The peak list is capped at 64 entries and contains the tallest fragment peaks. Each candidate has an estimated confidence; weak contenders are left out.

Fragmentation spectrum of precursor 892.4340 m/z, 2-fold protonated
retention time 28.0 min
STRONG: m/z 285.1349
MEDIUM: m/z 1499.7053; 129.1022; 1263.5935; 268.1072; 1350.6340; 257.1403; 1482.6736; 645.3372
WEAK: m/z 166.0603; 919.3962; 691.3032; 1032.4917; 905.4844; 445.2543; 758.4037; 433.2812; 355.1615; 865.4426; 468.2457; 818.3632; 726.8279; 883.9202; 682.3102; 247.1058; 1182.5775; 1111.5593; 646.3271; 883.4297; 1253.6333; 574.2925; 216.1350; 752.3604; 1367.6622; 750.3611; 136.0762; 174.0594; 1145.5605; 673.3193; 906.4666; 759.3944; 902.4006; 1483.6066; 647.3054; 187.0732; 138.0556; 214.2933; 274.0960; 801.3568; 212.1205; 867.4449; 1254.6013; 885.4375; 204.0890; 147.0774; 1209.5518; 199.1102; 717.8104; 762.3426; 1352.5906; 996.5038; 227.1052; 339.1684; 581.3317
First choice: FHPEQLITGKEDAANN (confidence 0.90)
Formula: C77H118N22O27
Monoisotopic mass: 1782.8537 Da
Bonds covered: 6 of 15
Precursor neutral mass: 1782.853 Da
Fragment matches: y2 247.1058 | a2 257.1403 | b2 285.1349 | y14²⁺ 750.3611 | b6 752.3604 | y8 818.3632 | b7 865.4426 | precursor-H2O²⁺ 883.4297 | precursor-NH3²⁺ 883.9202 | y9 919.3962 | y10 1032.4917 | y11 1145.5605 | b11-NH3 1263.5935 | y14-NH3 1482.6736 | y14 1499.7053

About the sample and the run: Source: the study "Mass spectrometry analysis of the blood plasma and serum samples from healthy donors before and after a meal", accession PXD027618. The sample was taken from Homo sapiens. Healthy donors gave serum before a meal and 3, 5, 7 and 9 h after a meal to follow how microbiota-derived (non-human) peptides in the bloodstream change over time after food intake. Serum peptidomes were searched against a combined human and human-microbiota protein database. The sample: material: blood serum; clinical group: healthy; extract: endogenous peptides (below 10 kDa ultrafiltrate, C18 desalted). Keep in mind that nobody digested this sample with a protease before measuring it. Spectra were acquired on Q Exactive HF.